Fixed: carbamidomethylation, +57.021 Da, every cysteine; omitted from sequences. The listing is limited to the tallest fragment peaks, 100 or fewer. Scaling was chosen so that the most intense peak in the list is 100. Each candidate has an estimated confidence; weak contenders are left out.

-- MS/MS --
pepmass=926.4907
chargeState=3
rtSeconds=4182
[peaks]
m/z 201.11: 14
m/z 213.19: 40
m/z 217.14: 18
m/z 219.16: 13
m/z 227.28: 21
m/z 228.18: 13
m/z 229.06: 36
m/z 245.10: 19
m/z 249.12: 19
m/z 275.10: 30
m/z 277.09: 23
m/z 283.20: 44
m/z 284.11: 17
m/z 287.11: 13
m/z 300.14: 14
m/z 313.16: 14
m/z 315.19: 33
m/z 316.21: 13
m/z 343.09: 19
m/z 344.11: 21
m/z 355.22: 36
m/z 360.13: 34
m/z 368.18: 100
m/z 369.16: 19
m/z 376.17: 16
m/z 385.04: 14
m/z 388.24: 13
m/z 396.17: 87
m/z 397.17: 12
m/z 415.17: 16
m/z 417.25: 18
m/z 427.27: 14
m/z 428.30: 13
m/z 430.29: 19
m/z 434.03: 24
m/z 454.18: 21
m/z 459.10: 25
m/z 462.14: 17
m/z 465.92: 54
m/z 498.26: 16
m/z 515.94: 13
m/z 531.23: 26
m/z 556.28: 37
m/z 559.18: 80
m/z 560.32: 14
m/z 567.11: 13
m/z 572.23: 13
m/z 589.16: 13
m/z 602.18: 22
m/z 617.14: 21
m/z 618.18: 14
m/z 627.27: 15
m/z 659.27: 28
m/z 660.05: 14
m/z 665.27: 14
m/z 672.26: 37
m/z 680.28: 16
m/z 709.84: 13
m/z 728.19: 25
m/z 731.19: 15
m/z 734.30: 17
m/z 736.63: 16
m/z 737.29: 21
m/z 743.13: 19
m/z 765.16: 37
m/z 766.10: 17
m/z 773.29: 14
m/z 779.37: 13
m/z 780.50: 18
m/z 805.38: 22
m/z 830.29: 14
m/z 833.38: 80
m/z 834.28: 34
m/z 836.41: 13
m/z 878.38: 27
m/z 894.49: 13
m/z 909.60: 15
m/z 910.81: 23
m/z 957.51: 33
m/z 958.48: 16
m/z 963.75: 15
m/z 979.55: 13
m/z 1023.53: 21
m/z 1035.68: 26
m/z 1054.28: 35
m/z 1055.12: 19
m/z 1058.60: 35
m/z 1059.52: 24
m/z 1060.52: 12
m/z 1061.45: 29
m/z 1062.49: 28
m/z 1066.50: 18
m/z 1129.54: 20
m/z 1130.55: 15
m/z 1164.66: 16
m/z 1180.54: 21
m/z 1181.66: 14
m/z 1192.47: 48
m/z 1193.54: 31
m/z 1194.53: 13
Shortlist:
1. RVSPFFVPMMIPDMATGQISIALGAK (almost certain)
Mods: none; Formula: C126H205N31O33S3; Calculated monoisotopic mass: 2776.4478 Da; Mass error: +0.9 ppm; Matched intensity: 29%; Source protein: 3-oxoacyl-[acyl-carrier-protein] synthase 2 (fabF, O34340); Position in protein: 129-154; Order not fixed by the main ion series: R1-S3, P4-F6, P12-M14, G17-I19, I21-A22, G24-K26
Peak identities:
y3	275.10
y4	388.24
y6	572.23
y7	659.27
y10	957.51
y11	1058.60
y12	1129.54
y15^2	737.29
b3	343.09
b6	734.30
b7	833.38
b7^2	417.25
b8^2	465.92
b9	1061.45
b9^2	531.23
b10	1192.47
b16^2	910.81
a3	315.19
a7	805.38
b7 13C	834.28
y10 13C	958.48
y11 13C	1059.52
y12 13C	1130.55
b10 13C	1193.54

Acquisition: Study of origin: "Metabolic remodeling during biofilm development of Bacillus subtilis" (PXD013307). Sample source (organism): Bacillus subtilis subsp. subtilis NCIB 3610 = ATCC 6051 = DSM 10. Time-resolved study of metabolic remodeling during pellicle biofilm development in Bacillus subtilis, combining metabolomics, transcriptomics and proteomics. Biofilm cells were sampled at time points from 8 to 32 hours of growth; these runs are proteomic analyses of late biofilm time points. Conditions of this sample: strain: NCIB 3610; material: pellicle biofilm cells; time: 32 h. Peptides were produced with trypsin as the protease. Fragmentation technique: HCD. MS2 resolution: low (0.5 m/z tolerance).